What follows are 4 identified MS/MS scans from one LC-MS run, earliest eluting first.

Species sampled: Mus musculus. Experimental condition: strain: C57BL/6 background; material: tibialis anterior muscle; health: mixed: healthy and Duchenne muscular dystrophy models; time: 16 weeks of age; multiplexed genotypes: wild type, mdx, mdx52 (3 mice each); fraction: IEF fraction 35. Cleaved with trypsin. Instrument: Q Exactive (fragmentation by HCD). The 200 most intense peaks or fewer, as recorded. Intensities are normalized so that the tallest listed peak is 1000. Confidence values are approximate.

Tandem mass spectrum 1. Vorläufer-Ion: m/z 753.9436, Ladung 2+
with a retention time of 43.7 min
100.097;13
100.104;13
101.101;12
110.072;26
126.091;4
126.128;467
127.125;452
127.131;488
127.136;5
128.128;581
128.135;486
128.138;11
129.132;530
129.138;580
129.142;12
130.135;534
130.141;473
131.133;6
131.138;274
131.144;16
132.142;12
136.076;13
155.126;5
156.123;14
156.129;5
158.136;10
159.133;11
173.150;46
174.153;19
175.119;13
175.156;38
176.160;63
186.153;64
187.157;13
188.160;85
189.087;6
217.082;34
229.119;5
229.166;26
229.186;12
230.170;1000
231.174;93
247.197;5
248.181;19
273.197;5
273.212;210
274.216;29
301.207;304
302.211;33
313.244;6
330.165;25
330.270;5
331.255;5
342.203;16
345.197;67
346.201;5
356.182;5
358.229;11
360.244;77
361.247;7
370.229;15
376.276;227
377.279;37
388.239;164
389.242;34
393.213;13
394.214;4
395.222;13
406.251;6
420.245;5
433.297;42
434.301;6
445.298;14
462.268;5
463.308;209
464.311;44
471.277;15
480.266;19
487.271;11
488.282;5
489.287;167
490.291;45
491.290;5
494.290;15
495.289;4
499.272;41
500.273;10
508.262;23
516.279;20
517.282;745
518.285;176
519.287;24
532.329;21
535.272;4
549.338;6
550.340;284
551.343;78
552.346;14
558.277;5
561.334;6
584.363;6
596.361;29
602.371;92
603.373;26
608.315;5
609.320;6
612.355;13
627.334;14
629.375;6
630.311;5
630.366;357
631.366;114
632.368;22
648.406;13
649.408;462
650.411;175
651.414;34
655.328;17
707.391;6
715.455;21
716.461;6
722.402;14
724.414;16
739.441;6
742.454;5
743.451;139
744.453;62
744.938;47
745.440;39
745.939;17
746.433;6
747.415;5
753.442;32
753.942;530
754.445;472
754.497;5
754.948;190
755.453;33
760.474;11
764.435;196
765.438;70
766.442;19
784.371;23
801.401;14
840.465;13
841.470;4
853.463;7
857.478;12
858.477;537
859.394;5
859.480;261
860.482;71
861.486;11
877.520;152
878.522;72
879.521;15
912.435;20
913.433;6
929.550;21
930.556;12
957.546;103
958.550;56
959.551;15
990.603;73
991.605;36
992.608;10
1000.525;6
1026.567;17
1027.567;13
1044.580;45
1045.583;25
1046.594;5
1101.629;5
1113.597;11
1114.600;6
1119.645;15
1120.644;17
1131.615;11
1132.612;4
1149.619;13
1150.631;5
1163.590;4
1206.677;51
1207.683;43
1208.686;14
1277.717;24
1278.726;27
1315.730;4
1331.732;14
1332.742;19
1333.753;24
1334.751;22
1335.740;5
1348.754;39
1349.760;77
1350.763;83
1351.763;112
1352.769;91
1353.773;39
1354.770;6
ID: (+229.16)-ASEIIDVSSK(+229.16)
Confidence: 0.99
Alternatives: none found
Calculated monoisotopic mass: 1505.8707 Da; Mass error: +1.3 ppm; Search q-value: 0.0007; Protein's organism: Mus musculus; Precursor neutral mass: 1505.873 Da
Ion assignments:
* 376.276 = y1
* 463.308 = y2
* 550.340 = y3
* 649.408 = y4
* 764.435 = y5
* 877.520 = y6
* 990.603 = y7
* 1119.645 = y8
* 1206.677 = y9
* 301.207 = b1
* 388.239 = b2
* 517.282 = b3
* 630.366 = b4
* 743.451 = b5
* 858.477 = b6
* 957.546 = b7
* 1044.580 = b8
* 1131.615 = b9
* 445.298 = y2-H2O
* 532.329 = y3-H2O
* 747.415 = y5-NH3
* 1101.629 = y8-H2O
* 370.229 = b2-H2O
* 499.272 = b3-H2O
* 612.355 = b4-H2O
* 840.465 = b6-H2O
* 1026.567 = b8-H2O
* 1113.597 = b9-H2O
* 273.212 = a1
* 360.244 = a2
* 489.287 = a3
* 602.371 = a4
* 715.455 = a5
* 929.550 = a7
* 744.938 = precursor-H2O++
* 753.942 = precursor++
* 189.087 = int(SE-CO)
* 217.082 = int(SE)
* 229.119 = int(ID)
* 330.165 = int(SEI)
* 342.203 = int(IID)
* 230.170 = tag ion
* 126.128 = reporter ion
* 127.125 = reporter ion
* 127.131 = reporter ion
* 127.136 = reporter ion
* 128.128 = reporter ion
* 128.135 = reporter ion
* 128.138 = reporter ion
* 129.132 = reporter ion
* 129.138 = reporter ion
* 129.142 = reporter ion
* 130.135 = reporter ion
* 130.141 = reporter ion
* 131.133 = reporter ion
* 131.138 = reporter ion
* 131.144 = reporter ion
* 132.142 = reporter ion iso1
* 231.174 = tag ion iso1
* 274.216 = a1 iso1
* 302.211 = b1 iso1
* 361.247 = a2 iso1
* 377.279 = y1 iso1
* 389.242 = b2 iso1
* 464.311 = y2 iso1
* 490.291 = a3 iso1
* 491.290 = a3 iso2
* 500.273 = b3-H2O iso1
* 518.285 = b3 iso1
* 519.287 = b3 iso2
* 551.343 = y3 iso1
* 552.346 = y3 iso2
* 603.373 = a4 iso1
* 631.366 = b4 iso1
* 632.368 = b4 iso2
* 650.411 = y4 iso1
* 651.414 = y4 iso2
* 716.461 = a5 iso1
* 744.453 = b5 iso1
* 745.440 = precursor-H2O++ iso1
* 745.939 = precursor-H2O++ iso2
* 754.445 = precursor++ iso1
* 754.948 = precursor++ iso2
* 755.453 = precursor++ iso3
* 765.438 = y5 iso1
* 766.442 = y5 iso2
* 841.470 = b6-H2O iso1
* 859.480 = b6 iso1
* 860.482 = b6 iso2
* 861.486 = b6 iso3
* 878.522 = y6 iso1
* 879.521 = y6 iso2
* 930.556 = a7 iso1
* 958.550 = b7 iso1
* 959.551 = b7 iso2
* 991.605 = y7 iso1
* 992.608 = y7 iso2
* 1027.567 = b8-H2O iso1
* 1045.583 = b8 iso1
* 1046.594 = b8 iso2
* 1114.600 = b9-H2O iso1
* 1120.644 = y8 iso1
* 1132.612 = b9 iso1
* 1207.683 = y9 iso1
* 1208.686 = y9 iso2
Apparently also in the isolation window: (+229.16)-DYFEQYGK(+229.16), 2+, precursor 754.39. Ions: y2 433.297, b2 508.262, y3 596.361, b3 655.328, y4 724.414, b4 784.371, y5 853.463, b5 912.435, y6 1000.525, y7 1163.590

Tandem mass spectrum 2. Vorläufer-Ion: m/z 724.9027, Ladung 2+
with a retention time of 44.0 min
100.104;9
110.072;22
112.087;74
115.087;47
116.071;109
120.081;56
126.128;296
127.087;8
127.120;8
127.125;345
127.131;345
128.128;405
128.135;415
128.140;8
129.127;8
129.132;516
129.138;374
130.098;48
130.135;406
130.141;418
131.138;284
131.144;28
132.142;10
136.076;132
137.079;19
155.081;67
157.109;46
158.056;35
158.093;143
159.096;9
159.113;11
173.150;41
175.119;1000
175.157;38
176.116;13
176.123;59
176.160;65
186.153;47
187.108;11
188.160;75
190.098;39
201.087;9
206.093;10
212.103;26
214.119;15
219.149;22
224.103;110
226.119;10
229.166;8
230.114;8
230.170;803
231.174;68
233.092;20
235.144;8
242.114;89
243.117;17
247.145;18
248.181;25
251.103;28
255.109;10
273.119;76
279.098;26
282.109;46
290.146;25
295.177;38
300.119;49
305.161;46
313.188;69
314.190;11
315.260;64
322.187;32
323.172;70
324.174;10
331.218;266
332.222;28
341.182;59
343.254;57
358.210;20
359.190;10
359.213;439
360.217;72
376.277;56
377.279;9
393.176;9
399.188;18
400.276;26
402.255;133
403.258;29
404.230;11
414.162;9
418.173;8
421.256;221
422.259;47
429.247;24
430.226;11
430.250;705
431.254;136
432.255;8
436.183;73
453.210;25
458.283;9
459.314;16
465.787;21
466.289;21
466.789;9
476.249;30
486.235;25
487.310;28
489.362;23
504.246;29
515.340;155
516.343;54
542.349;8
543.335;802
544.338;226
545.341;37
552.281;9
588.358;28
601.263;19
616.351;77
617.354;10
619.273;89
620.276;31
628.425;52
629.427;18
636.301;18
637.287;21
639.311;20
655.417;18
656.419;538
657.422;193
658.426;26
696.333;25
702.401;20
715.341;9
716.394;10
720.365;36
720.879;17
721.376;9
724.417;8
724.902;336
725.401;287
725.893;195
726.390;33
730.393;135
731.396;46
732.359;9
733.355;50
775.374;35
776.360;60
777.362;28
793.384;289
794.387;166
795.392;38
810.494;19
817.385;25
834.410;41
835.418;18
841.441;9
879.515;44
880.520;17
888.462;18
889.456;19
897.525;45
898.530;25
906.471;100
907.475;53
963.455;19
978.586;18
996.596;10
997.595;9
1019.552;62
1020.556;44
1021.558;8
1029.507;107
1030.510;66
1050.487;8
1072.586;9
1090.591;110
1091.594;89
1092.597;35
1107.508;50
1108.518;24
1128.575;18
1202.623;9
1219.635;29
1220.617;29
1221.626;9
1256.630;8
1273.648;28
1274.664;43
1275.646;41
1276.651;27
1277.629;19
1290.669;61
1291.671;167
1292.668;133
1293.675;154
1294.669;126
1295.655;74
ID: (+229.16)-EAIIPGSVYDR
Confidence: 0.99
Alternatives: none found
Calculated monoisotopic mass: 1447.7874 Da; Mass error: +2.4 ppm; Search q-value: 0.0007; Protein's organism: Mus musculus; Precursor neutral mass: 1447.791 Da
Ion assignments:
* 175.119 = y1
* 290.146 = y2
* 453.210 = y3
* 552.281 = y4
* 639.311 = y5
* 696.333 = y6
* 793.384 = y7
* 906.471 = y8
* 1019.552 = y9
* 1090.591 = y10
* 359.213 = b1
* 430.250 = b2
* 543.335 = b3
* 656.419 = b4
* 810.494 = b6
* 897.525 = b7
* 996.596 = b8
* 157.109 = y1-H2O
* 158.093 = y1-NH3
* 273.119 = y2-NH3
* 436.183 = y3-NH3
* 775.374 = y7-H2O
* 776.360 = y7-NH3
* 888.462 = y8-H2O
* 1072.586 = y10-H2O
* 879.515 = b7-H2O
* 978.586 = b8-H2O
* 331.218 = a1
* 402.255 = a2
* 515.340 = a3
* 628.425 = a4
* 716.394 = precursor-NH3++
* 724.902 = precursor++
* 127.087 = int(PG-CO)
* 155.081 = int(PG)
* 159.113 = int(SV-CO)
* 187.108 = int(SV)
* 224.103 = int(PGS-H2O)
* 242.114 = int(PGS)
* 251.103 = int(YD-CO)
* 279.098 = int(YD)
* 341.182 = int(PGSV)
* 504.246 = int(PGSVY)
* 619.273 = int(PGSVYD)
* 112.087 = imm. R-NH3
* 136.076 = imm. Y
* 230.170 = tag ion
* 126.128 = reporter ion
* 127.120 = reporter ion
* 127.125 = reporter ion
* 127.131 = reporter ion
* 128.128 = reporter ion
* 128.135 = reporter ion
* 128.140 = reporter ion
* 129.127 = reporter ion
* 129.132 = reporter ion
* 129.138 = reporter ion
* 130.135 = reporter ion
* 130.141 = reporter ion
* 131.138 = reporter ion
* 131.144 = reporter ion
* 132.142 = reporter ion iso1
* 137.079 = imm. Y iso1
* 159.096 = y1-NH3 iso1
* 176.123 = y1 iso1
* 231.174 = tag ion iso1
* 243.117 = int(PGS) iso1
* 332.222 = a1 iso1
* 360.217 = b1 iso1
* 403.258 = a2 iso1
* 431.254 = b2 iso1
* 432.255 = b2 iso2
* 516.343 = a3 iso1
* 544.338 = b3 iso1
* 545.341 = b3 iso2
* 620.276 = int(PGSVYD) iso1
* 629.427 = a4 iso1
* 657.422 = b4 iso1
* 658.426 = b4 iso2
* 725.401 = precursor++ iso1
* 777.362 = y7-NH3 iso1
* 794.387 = y7 iso1
* 795.392 = y7 iso2
* 880.520 = b7-H2O iso1
* 898.530 = b7 iso1
* 907.475 = y8 iso1
* 997.595 = b8 iso1
* 1020.556 = y9 iso1
* 1021.558 = y9 iso2
* 1091.594 = y10 iso1
* 1092.597 = y10 iso2

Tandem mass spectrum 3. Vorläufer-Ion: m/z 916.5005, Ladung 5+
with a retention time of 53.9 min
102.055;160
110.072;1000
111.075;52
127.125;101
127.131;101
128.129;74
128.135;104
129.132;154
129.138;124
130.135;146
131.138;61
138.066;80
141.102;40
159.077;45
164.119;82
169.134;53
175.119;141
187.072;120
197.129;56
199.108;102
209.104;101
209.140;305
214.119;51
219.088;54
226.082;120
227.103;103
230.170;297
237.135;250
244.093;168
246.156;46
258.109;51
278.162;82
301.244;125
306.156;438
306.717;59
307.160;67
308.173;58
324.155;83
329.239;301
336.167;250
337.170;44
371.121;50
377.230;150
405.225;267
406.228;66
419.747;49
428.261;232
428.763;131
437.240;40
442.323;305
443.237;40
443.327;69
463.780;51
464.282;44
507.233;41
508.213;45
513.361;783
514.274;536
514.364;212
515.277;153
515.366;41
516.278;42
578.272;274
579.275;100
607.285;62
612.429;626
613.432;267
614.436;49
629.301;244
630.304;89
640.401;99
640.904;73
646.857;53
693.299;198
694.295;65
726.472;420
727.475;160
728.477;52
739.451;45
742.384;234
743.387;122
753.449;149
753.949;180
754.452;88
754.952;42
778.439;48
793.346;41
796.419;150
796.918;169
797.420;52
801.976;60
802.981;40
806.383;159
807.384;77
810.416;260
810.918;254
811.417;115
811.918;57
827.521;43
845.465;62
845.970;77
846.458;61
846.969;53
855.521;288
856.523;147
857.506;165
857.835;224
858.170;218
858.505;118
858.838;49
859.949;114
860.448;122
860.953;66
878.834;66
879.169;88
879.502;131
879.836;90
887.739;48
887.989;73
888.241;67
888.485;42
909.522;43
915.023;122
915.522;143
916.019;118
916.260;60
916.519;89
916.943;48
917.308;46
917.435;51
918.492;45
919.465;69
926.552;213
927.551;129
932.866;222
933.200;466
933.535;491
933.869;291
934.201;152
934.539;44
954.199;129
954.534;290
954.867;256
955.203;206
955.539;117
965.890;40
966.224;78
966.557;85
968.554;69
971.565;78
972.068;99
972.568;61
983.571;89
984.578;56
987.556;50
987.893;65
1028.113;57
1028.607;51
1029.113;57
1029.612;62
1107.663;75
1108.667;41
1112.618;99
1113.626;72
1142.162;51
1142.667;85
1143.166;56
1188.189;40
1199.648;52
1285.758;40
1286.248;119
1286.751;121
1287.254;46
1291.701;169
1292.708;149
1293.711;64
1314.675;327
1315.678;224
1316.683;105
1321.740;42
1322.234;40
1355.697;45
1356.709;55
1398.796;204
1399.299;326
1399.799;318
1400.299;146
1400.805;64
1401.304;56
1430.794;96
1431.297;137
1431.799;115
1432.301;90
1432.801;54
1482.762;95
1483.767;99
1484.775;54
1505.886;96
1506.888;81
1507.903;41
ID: (+229.16)-VLAVNEAGESDPAHVPEPVLVK(+229.16)DRLEPPELILDANM(+15.99)AR
Confidence: 0.99
Alternatives: none found
Calculated monoisotopic mass: 4577.4569 Da; Mass error: +2.0 ppm; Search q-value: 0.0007; Protein's organism: Mus musculus; Precursor neutral mass: 4577.466 Da
Ion assignments:
* 175.119 = y1
* 246.156 = y2
* 507.233 = y4
* 578.272 = y5
* 693.299 = y6
* 806.383 = y7
* 919.465 = y8
* 1355.697 = y12
* 878.834 = y21+++
* 1430.794 = y23++
* 954.199 = y23+++
* 329.239 = b1
* 442.323 = b2
* 513.361 = b3
* 612.429 = b4
* 726.472 = b5
* 855.521 = b6
* 926.552 = b7
* 983.571 = b8
* 1112.618 = b9
* 1199.648 = b10
* 1314.675 = b11
* 1482.762 = b13
* 810.416 = b14++
* 859.949 = b15++
* 443.237 = y4-CH4SO
* 514.274 = y5-CH4SO
* 629.301 = y6-CH4SO
* 742.384 = y7-CH4SO
* 968.554 = y9-CH4SO
* 1291.701 = y12-CH4SO
* 1398.796 = y23-CH4SO++
* 909.522 = b7-NH3
* 301.244 = a1
* 827.521 = a6
* 159.077 = int(GE-CO)
* 169.134 = int(VP-CO)
* 187.072 = int(GE)
* 197.129 = int(VP)
* 199.108 = int(PE-CO)
* 209.104 = int(AH)
* 209.140 = int(HV-CO)
* 214.119 = int(VN)
* 226.082 = int(NE-H2O)
* 227.103 = int(PE)
* 237.135 = int(HV)
* 244.093 = int(NE)
* 258.109 = int(EAG)
* 306.156 = int(PAH)
* 308.173 = int(AHV)
* 324.155 = int(PEP)
* 405.225 = int(PAHV)
* 437.240 = int(LEPP)
* 102.055 = imm. E
* 110.072 = imm. H
* 230.170 = tag ion
* 127.125 = reporter ion
* 127.131 = reporter ion
* 128.129 = reporter ion
* 128.135 = reporter ion
* 129.132 = reporter ion
* 129.138 = reporter ion
* 130.135 = reporter ion
* 131.138 = reporter ion
* 111.075 = imm. H iso1
* 307.160 = int(PAH) iso1
* 406.228 = int(PAHV) iso1
* 443.327 = b2 iso1
* 514.364 = b3 iso1
* 515.277 = y5-CH4SO iso1
* 515.366 = b3 iso2
* 516.278 = y5-CH4SO iso2
* 579.275 = y5 iso1
* 613.432 = b4 iso1
* 614.436 = b4 iso2
* 630.304 = y6-CH4SO iso1
* 727.475 = b5 iso1
* 728.477 = b5 iso2
* 743.387 = y7-CH4SO iso1
* 807.384 = y7 iso1
* 810.918 = b14++ iso1
* 811.417 = b14++ iso2
* 811.918 = b14++ iso3
* 856.523 = b6 iso1
* 860.448 = b15++ iso1
* 860.953 = b15++ iso2
* 879.169 = y21+++ iso1
* 879.502 = y21+++ iso2
* 879.836 = y21+++ iso3
* 927.551 = b7 iso1
* 954.534 = y23+++ iso1
* 954.867 = y23+++ iso2
* 955.203 = y23+++ iso3
* 984.578 = b8 iso1
* 1113.626 = b9 iso1
* 1292.708 = y12-CH4SO iso1
* 1293.711 = y12-CH4SO iso2
* 1315.678 = b11 iso1
* 1316.683 = b11 iso2
* 1356.709 = y12 iso1
* 1399.299 = y23-CH4SO++ iso1
* 1399.799 = y23-CH4SO++ iso2
* 1400.299 = y23-CH4SO++ iso3
* 1431.297 = y23++ iso1
* 1431.799 = y23++ iso2
* 1432.301 = y23++ iso3
* 1483.767 = b13 iso1
* 1484.775 = b13 iso2

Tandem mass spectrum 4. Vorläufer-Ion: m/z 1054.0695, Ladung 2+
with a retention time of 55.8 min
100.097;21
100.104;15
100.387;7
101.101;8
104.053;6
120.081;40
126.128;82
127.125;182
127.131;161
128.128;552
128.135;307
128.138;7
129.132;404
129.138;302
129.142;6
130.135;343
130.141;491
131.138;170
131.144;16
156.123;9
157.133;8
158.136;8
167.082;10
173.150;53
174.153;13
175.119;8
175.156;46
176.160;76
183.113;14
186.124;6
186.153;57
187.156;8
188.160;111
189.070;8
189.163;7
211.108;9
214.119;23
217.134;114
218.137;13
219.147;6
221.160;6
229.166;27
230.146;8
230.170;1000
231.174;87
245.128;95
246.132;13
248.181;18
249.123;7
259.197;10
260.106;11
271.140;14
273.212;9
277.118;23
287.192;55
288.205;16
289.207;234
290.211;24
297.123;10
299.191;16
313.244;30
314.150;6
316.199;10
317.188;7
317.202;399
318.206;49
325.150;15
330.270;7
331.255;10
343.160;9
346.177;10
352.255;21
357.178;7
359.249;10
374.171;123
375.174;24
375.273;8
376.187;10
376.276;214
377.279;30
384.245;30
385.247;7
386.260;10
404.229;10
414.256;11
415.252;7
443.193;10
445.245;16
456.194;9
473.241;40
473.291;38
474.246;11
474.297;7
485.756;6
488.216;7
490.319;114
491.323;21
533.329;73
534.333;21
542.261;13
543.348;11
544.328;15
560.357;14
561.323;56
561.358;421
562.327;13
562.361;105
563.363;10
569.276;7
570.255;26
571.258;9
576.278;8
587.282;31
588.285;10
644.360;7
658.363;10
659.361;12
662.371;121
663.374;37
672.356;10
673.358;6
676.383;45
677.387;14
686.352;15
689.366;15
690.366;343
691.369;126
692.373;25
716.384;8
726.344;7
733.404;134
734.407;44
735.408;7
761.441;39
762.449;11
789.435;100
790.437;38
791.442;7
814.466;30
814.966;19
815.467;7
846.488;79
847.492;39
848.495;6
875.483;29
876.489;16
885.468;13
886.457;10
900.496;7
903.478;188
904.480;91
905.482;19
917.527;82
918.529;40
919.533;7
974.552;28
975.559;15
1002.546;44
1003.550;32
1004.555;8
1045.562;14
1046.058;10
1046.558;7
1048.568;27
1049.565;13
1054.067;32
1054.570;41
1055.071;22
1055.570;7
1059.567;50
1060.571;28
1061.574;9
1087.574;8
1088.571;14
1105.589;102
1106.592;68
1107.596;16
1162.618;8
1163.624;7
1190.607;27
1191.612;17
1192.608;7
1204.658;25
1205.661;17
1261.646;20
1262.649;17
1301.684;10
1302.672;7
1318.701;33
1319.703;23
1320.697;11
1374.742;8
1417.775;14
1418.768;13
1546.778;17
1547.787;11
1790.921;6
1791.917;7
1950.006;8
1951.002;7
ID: (+229.16)-SPFEVNVGMALGDANK(+229.16)
Confidence: 0.99
Alternatives: none found
Calculated monoisotopic mass: 2106.1185 Da; Mass error: +2.8 ppm; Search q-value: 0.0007; Protein's organism: Mus musculus; Precursor neutral mass: 2106.124 Da
Ion assignments:
* 376.276 = y1
* 490.319 = y2
* 561.358 = y3
* 676.383 = y4
* 733.404 = y5
* 846.488 = y6
* 917.527 = y7
* 1048.568 = y8
* 1105.589 = y9
* 1204.658 = y10
* 1318.701 = y11
* 1417.775 = y12
* 1790.921 = y15
* 317.202 = b1
* 414.256 = b2
* 561.323 = b3
* 690.366 = b4
* 789.435 = b5
* 903.478 = b6
* 1002.546 = b7
* 1059.567 = b8
* 1190.607 = b9
* 1261.646 = b10
* 1374.742 = b11
* 1546.778 = b13
* 359.249 = y1-NH3
* 473.291 = y2-NH3
* 543.348 = y3-H2O
* 544.328 = y3-NH3
* 659.361 = y4-NH3
* 716.384 = y5-NH3
* 900.496 = y7-NH3
* 1087.574 = y9-H2O
* 1088.571 = y9-NH3
* 1301.684 = y11-NH3
* 672.356 = b4-H2O
* 885.468 = b6-H2O
* 886.457 = b6-NH3
* 289.207 = a1
* 386.260 = a2
* 533.329 = a3
* 662.371 = a4
* 761.441 = a5
* 875.483 = a6
* 974.552 = a7
* 1162.618 = a9
* 1045.562 = precursor-NH3++
* 1054.067 = precursor++
* 186.124 = int(VN-CO)
* 189.070 = int(GM)
* 214.119 = int(VN)
* 217.134 = int(PF-CO)
* 245.128 = int(PF)
* 249.123 = int(FE-CO)
* 260.106 = int(GMA)
* 271.140 = int(NVG)
* 277.118 = int(FE)
* 325.150 = int(EVN-H2O)
* 343.160 = int(EVN)
* 357.178 = int(ALGD)
* 374.171 = int(PFE)
* 376.187 = int(FEV)
* 473.241 = int(PFEV)
* 587.282 = int(PFEVN)
* 686.352 = int(PFEVNV)
* 104.053 = imm. M
* 120.081 = imm. F
* 230.170 = tag ion
* 126.128 = reporter ion
* 127.125 = reporter ion
* 127.131 = reporter ion
* 128.128 = reporter ion
* 128.135 = reporter ion
* 128.138 = reporter ion
* 129.132 = reporter ion
* 129.138 = reporter ion
* 129.142 = reporter ion
* 130.135 = reporter ion
* 130.141 = reporter ion
* 131.138 = reporter ion
* 131.144 = reporter ion
* 218.137 = int(PF-CO) iso1
* 231.174 = tag ion iso1
* 246.132 = int(PF) iso1
* 290.211 = a1 iso1
* 318.206 = b1 iso1
* 375.174 = int(PFE) iso1
* 377.279 = y1 iso1
* 474.246 = int(PFEV) iso1
* 474.297 = y2-NH3 iso1
* 491.323 = y2 iso1
* 534.333 = a3 iso1
* 562.327 = b3 iso1
* 562.361 = y3 iso1
* 563.363 = y3 iso2
* 588.285 = int(PFEVN) iso1
* 663.374 = a4 iso1
* 673.358 = b4-H2O iso1
* 677.387 = y4 iso1
* 691.369 = b4 iso1
* 692.373 = b4 iso2
* 734.407 = y5 iso1
* 735.408 = y5 iso2
* 762.449 = a5 iso1
* 790.437 = b5 iso1
* 791.442 = b5 iso2
* 847.492 = y6 iso1
* 848.495 = y6 iso2
* 876.489 = a6 iso1
* 904.480 = b6 iso1
* 905.482 = b6 iso2
* 918.529 = y7 iso1
* 919.533 = y7 iso2
* 975.559 = a7 iso1
* 1003.550 = b7 iso1
* 1004.555 = b7 iso2
* 1046.058 = precursor-NH3++ iso1
* 1046.558 = precursor-NH3++ iso2
* 1049.565 = y8 iso1
* 1054.570 = precursor++ iso1
* 1055.071 = precursor++ iso2
* 1055.570 = precursor++ iso3
* 1060.571 = b8 iso1
* 1061.574 = b8 iso2
* 1106.592 = y9 iso1
* 1107.596 = y9 iso2
* 1163.624 = a9 iso1
* 1191.612 = b9 iso1
* 1192.608 = b9 iso2
* 1205.661 = y10 iso1
* 1262.649 = b10 iso1
* 1319.703 = y11 iso1
* 1320.697 = y11 iso2
* 1418.768 = y12 iso1
* 1547.787 = b13 iso1
* 1791.917 = y15 iso1